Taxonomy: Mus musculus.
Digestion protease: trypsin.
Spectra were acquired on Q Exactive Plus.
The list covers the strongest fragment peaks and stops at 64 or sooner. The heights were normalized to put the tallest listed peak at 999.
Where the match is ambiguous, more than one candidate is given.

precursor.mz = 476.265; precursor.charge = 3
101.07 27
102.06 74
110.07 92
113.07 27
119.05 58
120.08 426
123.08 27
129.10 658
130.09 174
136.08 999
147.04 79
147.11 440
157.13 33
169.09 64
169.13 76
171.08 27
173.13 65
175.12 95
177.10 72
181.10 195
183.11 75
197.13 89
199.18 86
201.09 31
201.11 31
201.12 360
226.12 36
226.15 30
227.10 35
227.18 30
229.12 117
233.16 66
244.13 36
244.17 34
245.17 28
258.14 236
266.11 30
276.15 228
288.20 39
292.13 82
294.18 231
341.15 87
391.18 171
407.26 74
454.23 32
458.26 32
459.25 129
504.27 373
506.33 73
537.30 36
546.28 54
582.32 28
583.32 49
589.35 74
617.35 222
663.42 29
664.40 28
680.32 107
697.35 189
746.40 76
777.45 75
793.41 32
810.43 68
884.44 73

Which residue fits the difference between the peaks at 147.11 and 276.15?
Here the gap is 129.04, a match for glutamate (E) with its residue mass of 129.04.

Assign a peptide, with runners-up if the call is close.
DLKPENLLLDEK
Certainty: 0.99
Runners-up: nothing close

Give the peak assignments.
147.11: y1; 276.15: y2; 391.18: y3; 504.27: y4; 617.35: y5; 229.12: b2; 697.35: b6; 810.43: b7; 129.10: y1-H2O; 130.09: y1-NH3; 258.14: y2-H2O; 680.32: b6-NH3; 793.41: b7-NH3; 201.12: a2; 341.15: internal-PEN; 454.23: internal-PENL; 102.06: imm(E)

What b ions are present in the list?
b2, b6 and b7.

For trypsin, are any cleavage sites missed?
Count: 0.

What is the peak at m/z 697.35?
That peak, m/z 697.35, is b6: the first 6 residues (DLKPEN), charge 1+.